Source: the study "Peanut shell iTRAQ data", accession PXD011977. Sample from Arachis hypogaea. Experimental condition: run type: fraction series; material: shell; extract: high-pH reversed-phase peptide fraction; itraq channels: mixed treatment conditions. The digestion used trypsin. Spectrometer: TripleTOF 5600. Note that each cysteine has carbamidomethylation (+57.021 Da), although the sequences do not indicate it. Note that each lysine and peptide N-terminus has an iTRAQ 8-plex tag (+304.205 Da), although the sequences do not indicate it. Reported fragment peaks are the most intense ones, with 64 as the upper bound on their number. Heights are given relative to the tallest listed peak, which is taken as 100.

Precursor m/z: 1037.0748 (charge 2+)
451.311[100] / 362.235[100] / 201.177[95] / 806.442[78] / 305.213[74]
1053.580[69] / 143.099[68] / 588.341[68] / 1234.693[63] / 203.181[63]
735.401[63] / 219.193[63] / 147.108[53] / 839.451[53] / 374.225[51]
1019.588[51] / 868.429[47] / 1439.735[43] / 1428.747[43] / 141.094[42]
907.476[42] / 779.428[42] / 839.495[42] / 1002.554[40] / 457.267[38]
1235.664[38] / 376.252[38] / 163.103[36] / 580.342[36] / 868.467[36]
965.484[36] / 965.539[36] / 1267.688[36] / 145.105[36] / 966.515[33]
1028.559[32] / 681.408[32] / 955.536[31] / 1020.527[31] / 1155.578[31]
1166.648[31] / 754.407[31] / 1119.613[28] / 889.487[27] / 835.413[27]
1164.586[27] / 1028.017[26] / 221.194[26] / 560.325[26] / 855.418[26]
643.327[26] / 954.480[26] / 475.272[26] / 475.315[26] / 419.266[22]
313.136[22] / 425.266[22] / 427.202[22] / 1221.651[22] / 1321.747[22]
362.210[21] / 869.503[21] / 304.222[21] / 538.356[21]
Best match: GPEFATIVN(+0.98)SATEK
ID confidence: 85%
Modifications: deamidation on N9; Formula: C78[13C]14H149N21[15N]2O30; Precursor error: +4.8 ppm; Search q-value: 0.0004; Measured neutral mass: 2072.135 Da; Order not fixed by the main ion series: P2-F4, N9-A11, T12-E13
Fragment assignments: 451.31 y1 | 681.41 y3 | 1053.58 y7 | 1166.65 y8 | 1267.69 y9 | 362.24 b1 | 735.40 b4 | 806.44 b5 | 907.48 b6 | 1119.61 b8 | 889.49 b6-18 | 1002.55 b7-18 | 560.33 a3 | 1028.56 parent-17^2 | 305.21 cleaved tag